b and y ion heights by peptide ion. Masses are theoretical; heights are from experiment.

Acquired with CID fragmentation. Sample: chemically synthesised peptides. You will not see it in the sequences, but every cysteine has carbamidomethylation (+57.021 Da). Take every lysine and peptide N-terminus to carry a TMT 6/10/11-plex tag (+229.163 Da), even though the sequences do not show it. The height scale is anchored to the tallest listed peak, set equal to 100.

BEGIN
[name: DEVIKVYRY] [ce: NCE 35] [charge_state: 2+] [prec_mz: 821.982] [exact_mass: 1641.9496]
{338.182, 3}[y2]  {345.197, 13}[b1]  {474.240, 18}[b2]
{501.246, 5}[y3]  {522.329, 6}[b5²⁺]  {535.832, 2}[y6²⁺]
{571.863, 10}[b6²⁺]  {573.308, 12}[b3]  {585.366, 8}[y7²⁺]
{600.314, 6}[y4]  {649.887, 100}[y8²⁺]  {653.395, 11}[b7²⁺]
{686.392, 7}[b4]  {731.445, 43}[b8²⁺]  {957.572, 12}[y5]
{1043.650, 8}[b5]  {1070.656, 14}[y6]  {1142.719, 7}[b6]
{1169.724, 15}[y7]  {1298.767, 13}[y8]  {1305.782, 5}[b7]
END

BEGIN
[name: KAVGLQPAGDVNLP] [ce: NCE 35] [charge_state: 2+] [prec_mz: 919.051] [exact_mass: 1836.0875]
{587.428, 2}[b1]  {612.397, 2}[b8²⁺]  {640.908, 2}[b9²⁺]
{658.465, 2}[b2]  {698.422, 19}[b10²⁺]  {747.956, 9}[b11²⁺]
{757.534, 4}[b3]  {782.404, 4}[y8]  {804.977, 41}[b12²⁺]
{814.555, 1}[b4]  {861.519, 100}[b13²⁺]  {927.639, 3}[b5]
{1055.698, 19}[b6]  {1223.788, 2}[b8]  {1395.836, 1}[b10]
{1494.904, 1}[b11]
END

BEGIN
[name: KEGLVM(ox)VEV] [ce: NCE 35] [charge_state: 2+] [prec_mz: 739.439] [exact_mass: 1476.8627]
{247.129, 2}[y2]  {443.792, 6}[b4²⁺]  {493.233, 24}[y4]
{566.844, 55}[b6²⁺]  {587.428, 4}[b1]  {616.378, 49}[b7²⁺]
{680.899, 100}[b8²⁺]  {716.471, 8}[b2]  {886.576, 7}[b4]
{985.645, 13}[b5]  {1132.680, 3}[b6]  {1231.748, 1}[b7]
END

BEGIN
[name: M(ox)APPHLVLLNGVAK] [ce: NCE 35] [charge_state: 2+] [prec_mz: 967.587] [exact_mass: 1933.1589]
{376.276, 25}[y1]  {377.206, 17}[b1]  {447.313, 25}[y2]
{448.243, 17}[b2]  {603.403, 25}[y4]  {646.916, 17}[y10²⁺]
{717.446, 25}[y5]  {744.434, 100}[b12²⁺]  {779.407, 25}[b5]
{830.530, 33}[y6]  {892.491, 17}[b6]  {943.614, 50}[y7]
{991.560, 8}[b7]  {1042.682, 33}[y8]  {1104.644, 8}[b8]
{1155.766, 25}[y9]  {1217.728, 17}[b9]  {1292.825, 8}[y10]
{1331.771, 8}[b10]  {1389.878, 17}[y11]  {1486.931, 58}[y12]
{1487.861, 42}[b12]  {1557.968, 17}[y13]  {1558.898, 17}[b13]
END

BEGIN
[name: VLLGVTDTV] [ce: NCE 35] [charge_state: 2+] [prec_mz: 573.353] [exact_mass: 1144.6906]
{219.134, 6}[y2]  {329.239, 3}[b1]  {334.161, 2}[y3]
{435.209, 13}[y4]  {442.323, 4}[b2]  {534.277, 100}[y5]
{555.407, 34}[b3]  {591.298, 3}[y6]  {612.428, 2}[b4]
{704.383, 2}[y7]  {711.497, 37}[b5]  {812.544, 8}[b6]
{817.467, 3}[y8]  {927.571, 12}[b7]  {1028.619, 2}[b8]
END